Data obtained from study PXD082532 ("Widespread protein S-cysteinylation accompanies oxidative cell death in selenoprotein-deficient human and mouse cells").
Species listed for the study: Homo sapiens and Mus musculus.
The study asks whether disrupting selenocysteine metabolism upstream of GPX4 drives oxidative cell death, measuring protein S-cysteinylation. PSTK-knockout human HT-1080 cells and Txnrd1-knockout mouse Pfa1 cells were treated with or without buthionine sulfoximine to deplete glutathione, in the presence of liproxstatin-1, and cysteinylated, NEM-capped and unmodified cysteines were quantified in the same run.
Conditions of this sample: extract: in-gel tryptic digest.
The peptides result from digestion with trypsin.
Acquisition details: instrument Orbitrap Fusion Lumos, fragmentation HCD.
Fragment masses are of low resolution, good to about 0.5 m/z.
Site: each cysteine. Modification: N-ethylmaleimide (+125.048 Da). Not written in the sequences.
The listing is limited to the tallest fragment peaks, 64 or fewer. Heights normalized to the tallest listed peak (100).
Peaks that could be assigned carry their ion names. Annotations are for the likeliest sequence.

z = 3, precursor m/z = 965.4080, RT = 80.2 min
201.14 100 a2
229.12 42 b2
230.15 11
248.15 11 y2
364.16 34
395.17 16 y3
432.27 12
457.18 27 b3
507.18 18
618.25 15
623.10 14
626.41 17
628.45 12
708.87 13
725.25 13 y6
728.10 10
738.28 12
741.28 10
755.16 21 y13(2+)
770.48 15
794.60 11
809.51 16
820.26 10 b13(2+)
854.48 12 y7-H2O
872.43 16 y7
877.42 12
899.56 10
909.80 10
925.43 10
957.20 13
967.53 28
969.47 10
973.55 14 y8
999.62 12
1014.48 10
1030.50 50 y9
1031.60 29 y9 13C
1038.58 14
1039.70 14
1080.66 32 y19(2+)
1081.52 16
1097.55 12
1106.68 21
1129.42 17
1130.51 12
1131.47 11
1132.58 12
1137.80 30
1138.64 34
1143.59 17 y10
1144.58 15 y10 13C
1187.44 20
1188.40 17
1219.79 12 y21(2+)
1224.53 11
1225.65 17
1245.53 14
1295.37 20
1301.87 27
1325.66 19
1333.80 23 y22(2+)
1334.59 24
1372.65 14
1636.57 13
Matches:
  VECYDYDNDGSHDLIGTFQTTM[+15.9949]TK: firm
PTMs: oxidation on M22
Mass error: -1.3 ppm
Cleavages seen: 12 of 23
Neutral mass: 2893.202 Da